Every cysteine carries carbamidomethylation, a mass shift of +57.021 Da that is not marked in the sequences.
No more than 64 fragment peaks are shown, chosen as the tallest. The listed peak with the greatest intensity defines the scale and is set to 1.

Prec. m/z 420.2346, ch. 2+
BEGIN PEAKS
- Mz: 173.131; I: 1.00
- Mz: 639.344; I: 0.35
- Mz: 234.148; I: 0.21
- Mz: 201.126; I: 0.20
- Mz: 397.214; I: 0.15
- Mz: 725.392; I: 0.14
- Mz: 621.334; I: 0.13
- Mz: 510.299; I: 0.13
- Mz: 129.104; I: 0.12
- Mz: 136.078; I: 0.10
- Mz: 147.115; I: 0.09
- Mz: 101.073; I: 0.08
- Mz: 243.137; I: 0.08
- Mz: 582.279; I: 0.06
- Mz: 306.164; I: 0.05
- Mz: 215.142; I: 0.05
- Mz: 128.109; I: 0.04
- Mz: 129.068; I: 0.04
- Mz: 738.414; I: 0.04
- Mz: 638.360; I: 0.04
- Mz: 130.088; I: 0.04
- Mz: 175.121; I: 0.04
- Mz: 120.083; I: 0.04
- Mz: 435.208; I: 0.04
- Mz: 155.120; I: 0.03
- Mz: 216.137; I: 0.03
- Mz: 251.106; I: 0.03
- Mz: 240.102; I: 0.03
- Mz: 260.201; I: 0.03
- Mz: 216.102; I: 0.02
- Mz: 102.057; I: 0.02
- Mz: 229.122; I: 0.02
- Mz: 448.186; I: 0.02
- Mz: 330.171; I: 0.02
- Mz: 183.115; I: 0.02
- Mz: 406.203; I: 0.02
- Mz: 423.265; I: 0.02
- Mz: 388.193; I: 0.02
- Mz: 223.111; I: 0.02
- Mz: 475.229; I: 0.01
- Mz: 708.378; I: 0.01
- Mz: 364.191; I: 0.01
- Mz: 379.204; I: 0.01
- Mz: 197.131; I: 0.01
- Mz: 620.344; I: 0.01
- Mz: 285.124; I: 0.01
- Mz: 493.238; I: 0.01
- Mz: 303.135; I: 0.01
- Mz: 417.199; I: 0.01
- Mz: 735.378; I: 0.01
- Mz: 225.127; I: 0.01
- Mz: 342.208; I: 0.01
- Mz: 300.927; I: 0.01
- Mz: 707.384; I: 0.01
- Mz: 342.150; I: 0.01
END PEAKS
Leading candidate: TVELYSK 99%
Chemical formula: C38H62N8O13
Mass error: +13.1 ppm
Protein match: Phosphoglycerate kinase (pgk, A0A1D2KJJ8)
Taxon: Brochothrix thermosphacta
Annotation: 173.13 (a_2+), 639.34 (y_5+), 234.15 (y_2+), 201.13 (b_2+), 397.21 (y_3+), 621.33 (y_5-H2O+), 510.30 (y_4+), 129.10 (y_1-H2O+), 136.08 (imm. Y), 147.12 (y_1+), 243.14 (internal EL), 215.14 (internal EL-CO), 738.41 (y_6+), 130.09 (y_1-NH3+), 216.14 (y_2-H2O+), 251.11 (internal YS), 102.06 (imm. E), 229.12 (internal VE), 330.17 (b_3+), 183.12 (b_2-H2O+), 406.20 (internal ELY), 388.19 (internal ELY-H2O), 223.11 (internal YS-CO), 364.19 (internal LYS), 379.20 (y_3-H2O+), 493.24 (internal ELYS), 225.13 (internal EL-H2O), 342.21 (internal VEL)

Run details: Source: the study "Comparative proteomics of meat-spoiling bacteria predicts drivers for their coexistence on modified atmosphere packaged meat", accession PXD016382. Conditions of this sample: material: bacterial cells; medium: meat simulation medium; time: exponential growth phase. Proteolysis: trypsin. The peptide ions were fragmented by HCD; the mass spectrometer was Q Exactive HF-X.